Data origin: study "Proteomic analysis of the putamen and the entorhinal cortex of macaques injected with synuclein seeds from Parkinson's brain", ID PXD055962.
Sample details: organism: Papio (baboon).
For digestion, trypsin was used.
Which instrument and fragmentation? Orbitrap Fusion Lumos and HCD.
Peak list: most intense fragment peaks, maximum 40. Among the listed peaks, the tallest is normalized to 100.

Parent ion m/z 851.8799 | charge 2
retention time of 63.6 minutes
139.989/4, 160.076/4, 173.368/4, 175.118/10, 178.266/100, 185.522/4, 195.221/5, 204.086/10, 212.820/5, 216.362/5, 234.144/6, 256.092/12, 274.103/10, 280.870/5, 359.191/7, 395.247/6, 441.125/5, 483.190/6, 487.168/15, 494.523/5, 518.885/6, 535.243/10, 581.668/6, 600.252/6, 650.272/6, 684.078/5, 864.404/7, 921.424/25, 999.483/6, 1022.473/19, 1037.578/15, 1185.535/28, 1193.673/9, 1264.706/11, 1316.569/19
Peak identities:
175.118  y1 +R
535.243  y3 +C[Propionamide]W
650.272  y4 +D
864.404  y6 +TL
921.424  y7 +G
1022.473  y8 +T
1185.535  y9 +Y
1316.569  y10 +M
274.103  b3 +GTD
256.092  b3-H2O
First choice: GTDIMYTGTLDC[Propionamide]WR
Confidence in the match: favoured
Precursor neutral mass: 1701.745 Da